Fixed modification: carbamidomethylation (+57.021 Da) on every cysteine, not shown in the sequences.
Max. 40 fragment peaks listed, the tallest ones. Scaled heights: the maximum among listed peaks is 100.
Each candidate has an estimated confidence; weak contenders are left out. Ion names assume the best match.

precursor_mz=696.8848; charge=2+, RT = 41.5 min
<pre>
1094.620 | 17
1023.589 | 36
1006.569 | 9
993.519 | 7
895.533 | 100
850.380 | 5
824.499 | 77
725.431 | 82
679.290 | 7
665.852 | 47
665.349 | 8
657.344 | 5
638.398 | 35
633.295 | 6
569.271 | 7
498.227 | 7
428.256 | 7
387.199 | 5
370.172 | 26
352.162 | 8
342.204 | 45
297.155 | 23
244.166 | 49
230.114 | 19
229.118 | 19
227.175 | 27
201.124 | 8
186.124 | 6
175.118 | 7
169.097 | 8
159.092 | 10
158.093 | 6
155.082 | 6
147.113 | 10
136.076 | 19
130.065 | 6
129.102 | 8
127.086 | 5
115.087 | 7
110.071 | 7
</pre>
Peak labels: y1+ 175.118; y4+ 428.256; y6+ 638.398; y7+ 725.431; y8+ 824.499; y9+ 895.533; y10+ 1023.589; y11+ 1094.620; b5+ 370.172; b6+ 498.227; b7+ 569.271; y1-NH3+ 158.093; y10-NH3+ 1006.569; b5-H2O+ 352.162; internal GP-CO 127.086; internal GP 155.082; internal PA 169.097; internal PAQ 297.155
Leading candidate: SGGPAQAVSPIGPVR (firm, 99%)
Modified residues: none | Molecular formula: C60H101N19O19 | Mass error: +2.1 ppm | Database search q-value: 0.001 | Neutral mass: 1391.755 Da | Termini: one end was not made by the enzyme | Order not fixed by the main ion series: S1-P4, P10-I11, G12-V14

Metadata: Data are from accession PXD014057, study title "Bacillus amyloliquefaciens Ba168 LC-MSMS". The biological source of the sample is Bacillus amyloliquefaciens. Conditions of this sample: strain: Ba168 (CGMCC 6462); material: culture supernatant proteins; medium: inorganic nitrogen medium (glucose, ammonium sulfate); time: 72 h; extract: ammonium sulfate precipitate, tryptic digest. Digestion: trypsin. The mass spectrometer used for acquisition was Q Exactive.